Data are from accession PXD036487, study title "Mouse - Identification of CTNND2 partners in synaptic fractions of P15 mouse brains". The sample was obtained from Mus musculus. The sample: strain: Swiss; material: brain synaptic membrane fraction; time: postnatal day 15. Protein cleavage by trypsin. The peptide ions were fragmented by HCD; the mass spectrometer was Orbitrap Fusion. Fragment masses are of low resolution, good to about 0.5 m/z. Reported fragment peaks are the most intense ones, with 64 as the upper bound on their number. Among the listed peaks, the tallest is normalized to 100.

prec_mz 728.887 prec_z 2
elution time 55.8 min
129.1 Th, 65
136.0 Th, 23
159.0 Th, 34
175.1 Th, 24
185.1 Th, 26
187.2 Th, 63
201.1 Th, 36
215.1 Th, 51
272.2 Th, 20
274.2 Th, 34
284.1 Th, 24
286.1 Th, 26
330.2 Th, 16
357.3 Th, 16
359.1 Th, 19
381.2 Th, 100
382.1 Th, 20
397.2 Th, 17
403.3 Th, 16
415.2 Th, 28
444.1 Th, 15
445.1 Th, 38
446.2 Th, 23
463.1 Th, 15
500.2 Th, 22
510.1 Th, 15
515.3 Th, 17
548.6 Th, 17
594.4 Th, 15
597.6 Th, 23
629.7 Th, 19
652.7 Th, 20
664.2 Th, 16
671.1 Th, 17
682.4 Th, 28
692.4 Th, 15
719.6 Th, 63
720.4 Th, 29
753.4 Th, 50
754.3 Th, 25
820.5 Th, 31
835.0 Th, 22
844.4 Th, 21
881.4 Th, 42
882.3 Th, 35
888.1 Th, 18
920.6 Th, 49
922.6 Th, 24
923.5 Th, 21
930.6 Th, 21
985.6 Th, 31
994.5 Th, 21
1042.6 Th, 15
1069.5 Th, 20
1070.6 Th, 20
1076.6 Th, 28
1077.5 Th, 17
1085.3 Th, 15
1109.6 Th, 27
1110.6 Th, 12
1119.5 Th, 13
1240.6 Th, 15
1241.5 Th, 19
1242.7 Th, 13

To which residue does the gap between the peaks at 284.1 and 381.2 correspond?
Between the peaks lies a gap of 97.1, matching proline (P), for which the residue mass is 97.1.

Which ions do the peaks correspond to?
284.1  y(3)
381.2  y(4)
510.1  y(5)
1042.6  y(10)
215.1  b(2)
286.1  b(3)
415.2  b(4)
1076.6  b(10)
397.2  b(4)-H2O
500.2  a(5)
187.2  a(2) or y(2)
719.6  precursor-H2O 2+
136.0  Y immonium
382.1  y(4) M+1
1077.5  b(10) M+1

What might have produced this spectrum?
TLAELYGAKEPPAP 0.99

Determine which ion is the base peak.
For m/z 381.2, the assignment is y(4): the last 4 residues (PPAP), charge 1+.

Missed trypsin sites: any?
Cleavage did not occur after K9; the total is 1.

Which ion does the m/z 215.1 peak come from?
The ion observed at m/z 215.1 is b(2). It represents the first 2 residues (TL), charge 1+.

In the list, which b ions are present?
b2, b3, b4 and b10.